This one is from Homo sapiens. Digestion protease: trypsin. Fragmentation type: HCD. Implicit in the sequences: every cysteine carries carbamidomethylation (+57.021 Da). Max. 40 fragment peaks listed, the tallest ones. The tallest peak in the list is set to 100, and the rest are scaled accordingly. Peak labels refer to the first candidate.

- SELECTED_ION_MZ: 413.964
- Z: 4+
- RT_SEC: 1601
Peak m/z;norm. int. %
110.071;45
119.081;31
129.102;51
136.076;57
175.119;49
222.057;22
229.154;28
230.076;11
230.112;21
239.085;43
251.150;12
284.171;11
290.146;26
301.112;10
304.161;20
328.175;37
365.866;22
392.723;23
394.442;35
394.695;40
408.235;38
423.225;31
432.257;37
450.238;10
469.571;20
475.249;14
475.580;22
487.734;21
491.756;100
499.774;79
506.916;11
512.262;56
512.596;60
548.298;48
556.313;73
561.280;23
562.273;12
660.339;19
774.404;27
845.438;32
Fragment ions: imm. H = 110.071, y1 = 175.119, b2 = 230.112, y9^3 = 328.175, y10^3 = 365.866, y8^2 = 423.225, y13^3 = 475.249, y13^3+i = 475.580, y9^2 = 491.756, y10^2 = 548.298, y7 = 774.404, y8 = 845.438
Ranking: {"TQNDVLHAEN[Deamidated]VKAGR": "probable"}
Modifications: deamidation on N10
Formula: C68H113N23O25
Source protein: Radixin (RDX, P35241)
Observed mass: 1651.827 Da